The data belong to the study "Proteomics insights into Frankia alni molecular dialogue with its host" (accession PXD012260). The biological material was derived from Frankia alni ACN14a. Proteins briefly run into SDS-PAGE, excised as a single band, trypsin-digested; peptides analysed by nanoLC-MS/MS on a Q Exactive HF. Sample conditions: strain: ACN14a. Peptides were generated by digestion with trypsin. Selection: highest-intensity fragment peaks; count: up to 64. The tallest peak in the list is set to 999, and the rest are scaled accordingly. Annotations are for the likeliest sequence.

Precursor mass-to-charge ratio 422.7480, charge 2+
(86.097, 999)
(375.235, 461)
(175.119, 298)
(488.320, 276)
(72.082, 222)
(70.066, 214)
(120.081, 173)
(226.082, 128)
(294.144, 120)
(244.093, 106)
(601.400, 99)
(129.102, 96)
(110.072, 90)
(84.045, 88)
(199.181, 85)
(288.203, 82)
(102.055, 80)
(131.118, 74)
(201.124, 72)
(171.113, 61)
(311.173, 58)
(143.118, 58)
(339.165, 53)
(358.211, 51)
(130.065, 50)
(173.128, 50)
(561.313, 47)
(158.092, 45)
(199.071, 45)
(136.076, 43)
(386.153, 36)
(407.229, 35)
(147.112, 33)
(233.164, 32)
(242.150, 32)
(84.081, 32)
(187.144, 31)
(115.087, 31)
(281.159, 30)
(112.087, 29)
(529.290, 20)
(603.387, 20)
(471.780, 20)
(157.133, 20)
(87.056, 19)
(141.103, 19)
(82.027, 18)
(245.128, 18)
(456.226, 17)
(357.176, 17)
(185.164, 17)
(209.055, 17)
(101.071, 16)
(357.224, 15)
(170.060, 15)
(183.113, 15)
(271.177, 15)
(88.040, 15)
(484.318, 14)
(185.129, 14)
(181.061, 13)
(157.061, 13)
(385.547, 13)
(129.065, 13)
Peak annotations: 175.119 = y1, 288.203 = y2, 375.235 = y3, 488.320 = y4, 601.400 = y5, 244.093 = b2, 357.176 = b3, 158.092 = y1-NH3, 271.177 = y2-NH3, 357.224 = y3-H2O, 358.211 = y3-NH3, 226.082 = b2-H2O, 339.165 = b3-H2O, 102.055 = a1, 173.128 = LS-CO internal, 183.113 = LS-H2O internal, 201.124 = LS internal, 84.045 = Imm-E-H2O, 86.097 = Imm-L/I, 87.056 = Imm-N, 112.087 = Imm-R-NH3
Putative peptide: ENLLSLR (confidence 0.99)
Chemical formula: C36H65N11O12
Explained intensity: 60%
Bond coverage: 5 of 6
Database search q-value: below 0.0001
Taxon: Frankia alni
Residues the ladder does not order: E1-N2